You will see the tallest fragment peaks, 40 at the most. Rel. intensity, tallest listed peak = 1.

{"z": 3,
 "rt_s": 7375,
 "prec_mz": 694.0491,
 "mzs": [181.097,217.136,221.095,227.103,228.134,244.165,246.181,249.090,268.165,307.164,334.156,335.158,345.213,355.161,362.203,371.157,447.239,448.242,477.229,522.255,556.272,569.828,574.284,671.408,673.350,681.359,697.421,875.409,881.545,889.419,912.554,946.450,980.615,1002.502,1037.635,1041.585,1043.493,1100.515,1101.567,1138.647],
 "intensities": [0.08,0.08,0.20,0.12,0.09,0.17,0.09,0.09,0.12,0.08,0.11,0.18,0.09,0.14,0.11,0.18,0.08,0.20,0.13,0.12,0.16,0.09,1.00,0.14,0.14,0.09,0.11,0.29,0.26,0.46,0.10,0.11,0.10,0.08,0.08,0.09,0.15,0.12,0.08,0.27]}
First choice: IKIVNELAVGPASDVPN(+0.98)GTGK [98%]
Mods: deamidation on N17
Molecular formula: C91H154N24O31
Calculated monoisotopic mass: 2079.1212 Da
Precursor error: +2.1 ppm
Backbone bonds with an ion: 10 of 20
Observed mass: 2079.125 Da
Interpreted peaks: 362.203 = y4, 477.229 = y5, 574.284 = y6, 673.350 = y7, 875.409 = y9, 946.450 = y10, 1043.493 = y11, 522.255 = y11^2, 1100.515 = y12, 697.421 = b6, 881.545 = b8, 980.615 = b9, 1037.635 = b10, 556.272 = y6-H2O, 228.134 = internal-AVG, 371.157 = internal-PASD

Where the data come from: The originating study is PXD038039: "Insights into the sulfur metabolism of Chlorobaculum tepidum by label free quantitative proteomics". The sample analysed here came from Chlorobaculum tepidum TLS. Experimental condition: material: whole cell lysate; time: 40 hours post incubation. Digested with trypsin. Frag. method: HCD.